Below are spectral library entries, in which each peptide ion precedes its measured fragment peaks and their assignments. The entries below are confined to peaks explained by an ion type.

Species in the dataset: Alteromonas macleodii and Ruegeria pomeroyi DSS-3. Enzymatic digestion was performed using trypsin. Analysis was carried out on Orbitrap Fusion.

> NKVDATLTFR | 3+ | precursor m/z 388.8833
158.092,9.4 y1-NH3+
159.076,2.0 int. DA-CO
175.119,36.3 y1+
187.071,1.6 int. DA
187.107,1.3 int. VD-CO
187.144,10.1 int. TL-CO
197.128,1.4 int. TL-H2O
203.117,2.3 y3-H2O++
212.120,2.7 y3++
215.102,4.1 int. VD
215.138,3.5 int. TL
221.128,17.5 int. TF-CO
225.135,1.8 b2-H2O+
226.118,8.5 b2-NH3+
231.112,1.4 int. TF-H2O
243.145,10.4 b2+
249.123,8.5 int. TF
286.138,2.1 int. VDA
305.160,12.0 y2-NH3+
310.182,1.9 y5-H2O++
322.186,30.4 y2+
324.202,4.2 b3-H2O+
325.183,2.4 b3-NH3+
342.214,6.0 b3+
387.185,2.6 int. VDAT
405.224,2.8 y3-H2O+
406.207,5.3 y3-NH3+
414.234,2.0 int. KVDA
423.234,100.0 y3+
440.213,2.7 b4-NH3+
457.240,13.2 b4+
500.279,1.5 a5+
510.267,1.6 b5-H2O+
511.250,3.1 b5-NH3+
518.308,10.2 y4-H2O+
528.277,15.5 b5+
536.318,41.5 y4+
611.313,11.9 b6-H2O+
619.354,2.9 y5-H2O+
629.324,11.1 b6+
637.365,5.4 y5+
690.393,2.9 y6-H2O+
805.418,3.9 y7-H2O+
Conf.: 99%